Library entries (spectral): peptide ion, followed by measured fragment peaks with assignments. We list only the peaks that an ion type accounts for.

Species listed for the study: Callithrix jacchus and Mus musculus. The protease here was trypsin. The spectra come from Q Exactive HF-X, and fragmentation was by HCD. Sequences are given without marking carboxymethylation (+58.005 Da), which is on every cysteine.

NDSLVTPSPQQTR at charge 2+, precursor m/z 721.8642
101.071;146 = immonium Q
175.119;442 = y1
212.065;66 = b2-H2O
230.077;322 = b2
299.098;509 = b3-H2O
317.109;226 = b3
412.181;375 = b4-H2O
430.193;209 = b4
529.265;81 = b5
629.334;133 = y5
813.422;1000 = y7
914.465;631 = y8
1013.531;374 = y9
Probability: 0.99